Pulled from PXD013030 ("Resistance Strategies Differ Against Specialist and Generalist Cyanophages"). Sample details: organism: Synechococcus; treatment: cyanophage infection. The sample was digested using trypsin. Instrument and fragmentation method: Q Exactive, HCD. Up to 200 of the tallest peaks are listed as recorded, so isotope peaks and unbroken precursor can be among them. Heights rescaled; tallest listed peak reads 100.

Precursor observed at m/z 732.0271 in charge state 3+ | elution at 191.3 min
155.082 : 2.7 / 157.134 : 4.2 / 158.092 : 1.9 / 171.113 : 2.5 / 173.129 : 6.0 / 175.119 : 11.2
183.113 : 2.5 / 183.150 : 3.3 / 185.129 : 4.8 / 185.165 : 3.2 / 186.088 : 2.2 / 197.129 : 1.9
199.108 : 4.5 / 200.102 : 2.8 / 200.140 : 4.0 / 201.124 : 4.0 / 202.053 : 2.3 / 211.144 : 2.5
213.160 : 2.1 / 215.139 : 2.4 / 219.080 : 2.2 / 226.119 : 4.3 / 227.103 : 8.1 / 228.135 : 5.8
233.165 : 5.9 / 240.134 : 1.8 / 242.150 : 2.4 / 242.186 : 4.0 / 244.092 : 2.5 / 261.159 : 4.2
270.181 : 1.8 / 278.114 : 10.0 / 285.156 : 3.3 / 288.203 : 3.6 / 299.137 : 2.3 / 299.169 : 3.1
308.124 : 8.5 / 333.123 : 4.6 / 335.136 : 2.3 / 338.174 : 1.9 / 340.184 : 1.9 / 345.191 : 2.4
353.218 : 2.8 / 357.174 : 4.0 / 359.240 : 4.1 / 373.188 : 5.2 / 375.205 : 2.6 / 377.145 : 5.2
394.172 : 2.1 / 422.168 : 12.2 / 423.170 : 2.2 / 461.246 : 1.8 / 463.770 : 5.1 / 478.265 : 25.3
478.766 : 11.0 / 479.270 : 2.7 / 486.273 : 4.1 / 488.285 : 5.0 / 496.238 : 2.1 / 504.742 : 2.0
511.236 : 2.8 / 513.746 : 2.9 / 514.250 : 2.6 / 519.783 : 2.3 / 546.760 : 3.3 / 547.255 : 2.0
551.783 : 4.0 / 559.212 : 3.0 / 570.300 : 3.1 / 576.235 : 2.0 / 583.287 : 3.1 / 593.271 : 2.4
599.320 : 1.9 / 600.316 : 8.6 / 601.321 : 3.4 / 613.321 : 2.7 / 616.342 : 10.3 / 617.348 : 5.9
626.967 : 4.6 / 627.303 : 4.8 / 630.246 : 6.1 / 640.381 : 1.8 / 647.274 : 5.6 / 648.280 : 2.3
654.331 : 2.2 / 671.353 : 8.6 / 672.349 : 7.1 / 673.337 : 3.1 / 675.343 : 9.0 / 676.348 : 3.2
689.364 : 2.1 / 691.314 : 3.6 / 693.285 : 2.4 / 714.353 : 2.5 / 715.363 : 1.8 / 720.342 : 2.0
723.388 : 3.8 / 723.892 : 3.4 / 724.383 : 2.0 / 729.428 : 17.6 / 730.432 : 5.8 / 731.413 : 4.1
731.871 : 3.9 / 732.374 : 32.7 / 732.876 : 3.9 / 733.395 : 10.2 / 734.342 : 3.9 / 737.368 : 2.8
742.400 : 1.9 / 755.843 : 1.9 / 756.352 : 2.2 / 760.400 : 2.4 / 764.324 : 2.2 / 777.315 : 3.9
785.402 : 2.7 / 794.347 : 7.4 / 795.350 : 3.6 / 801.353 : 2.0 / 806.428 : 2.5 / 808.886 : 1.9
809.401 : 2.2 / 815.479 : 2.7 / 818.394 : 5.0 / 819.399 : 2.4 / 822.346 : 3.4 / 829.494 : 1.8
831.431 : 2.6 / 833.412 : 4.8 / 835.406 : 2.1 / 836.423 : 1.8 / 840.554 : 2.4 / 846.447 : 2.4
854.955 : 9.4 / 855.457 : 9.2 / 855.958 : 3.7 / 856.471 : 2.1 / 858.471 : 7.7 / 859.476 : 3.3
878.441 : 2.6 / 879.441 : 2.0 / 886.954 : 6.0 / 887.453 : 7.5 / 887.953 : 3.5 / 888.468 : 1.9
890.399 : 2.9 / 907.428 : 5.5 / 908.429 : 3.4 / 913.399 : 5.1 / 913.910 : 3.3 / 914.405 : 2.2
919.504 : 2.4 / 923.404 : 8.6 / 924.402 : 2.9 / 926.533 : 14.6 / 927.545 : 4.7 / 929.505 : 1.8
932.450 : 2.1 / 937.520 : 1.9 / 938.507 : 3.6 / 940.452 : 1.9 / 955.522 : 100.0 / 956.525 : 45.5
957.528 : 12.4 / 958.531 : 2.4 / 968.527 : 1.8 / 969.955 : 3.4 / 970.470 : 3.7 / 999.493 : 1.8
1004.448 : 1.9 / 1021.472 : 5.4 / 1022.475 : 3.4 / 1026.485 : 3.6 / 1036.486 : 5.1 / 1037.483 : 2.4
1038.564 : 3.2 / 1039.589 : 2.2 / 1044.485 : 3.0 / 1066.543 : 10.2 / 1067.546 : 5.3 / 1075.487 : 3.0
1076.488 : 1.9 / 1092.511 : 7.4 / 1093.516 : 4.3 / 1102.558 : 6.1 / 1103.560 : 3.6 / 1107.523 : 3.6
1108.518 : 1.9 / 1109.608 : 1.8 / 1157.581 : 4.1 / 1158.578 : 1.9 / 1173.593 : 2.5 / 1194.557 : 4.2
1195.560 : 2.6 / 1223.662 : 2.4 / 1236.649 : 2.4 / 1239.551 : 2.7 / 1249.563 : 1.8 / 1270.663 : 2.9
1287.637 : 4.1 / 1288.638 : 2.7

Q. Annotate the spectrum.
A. y1+ +R (175.119), y2+ +L (288.203), y3+ +A (359.240), y4+ +E (488.285), y5+ +Q (616.342), y6+ +L (729.428), y7+ +E (858.471), y8+ +P (955.522), y8++ (478.265), y9+ +M[+15.9949] (1102.558), y9++ (551.783), y10+ +A (1173.593), y11+ +N (1287.637), y16++ (886.954), b3+ +SGY (308.124), b4+ +N (422.168), b7+ +PGA (647.274), b8+ +F (794.347), b9+ +I (907.428), b10+ +N (1021.472), b11+ +A (1092.511), b12+ +M[+15.9949] (1239.551), y1-NH3+ (158.092), y5-NH3+ (599.320), y9-CH4SO+ (1038.564), y9-CH4SO++ (519.783), y16-CH4SO++ (854.955), y16-NH3++ (878.441), b6-NH3+ (559.212), b8-NH3+ (777.315), b9-NH3+ (890.399), b10-NH3+ (1004.448), b11-NH3+ (1075.487), a4+ (394.172), a9+ (879.441), int(PG) (155.082), int(AL-CO) (157.134), int(AL) (185.129), int(NA) (186.088), int(PE-CO) (199.108), int(IN-CO) (200.140), int(AM[+15.9949]) (219.080), int(PGA) (226.119), int(PE) (227.103), int(IN) (228.135), int(FI-CO) (233.165), int(LQ) (242.150), int(FI) (261.159), int(YN) (278.114), int(INA) (299.169), int(NAM[+15.9949]) (333.123), int(GYN) (335.136), int(PGAF) (373.188), int(FIN) (375.205), int(PGAFI) (486.273), int(PGAFIN) (600.316), b4+ isotope (423.170), y8++ isotope (478.766), y8++ 2nd isotope (479.270), int(PGAFIN) isotope (601.321), y5+ isotope (617.348), b7+ isotope (648.280), y6+ isotope (730.432), b8+ isotope (795.350), y16-CH4SO++ isotope (855.457), y16-CH4SO++ 2nd isotope (855.958), y7+ isotope (859.476), y16++ isotope (887.453), y16++ 2nd isotope (887.953), b9+ isotope (908.429), y8+ isotope (956.525), y8+ 2nd isotope (957.528), y8+ 3rd isotope (958.531), b10+ isotope (1022.475), b11-NH3+ isotope (1076.488), b11+ isotope (1093.516), y9+ isotope (1103.560), y11+ isotope (1288.638)

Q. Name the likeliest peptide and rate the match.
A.
#1 SGYNPGAFINAM[+15.9949]PELQEALR | 99%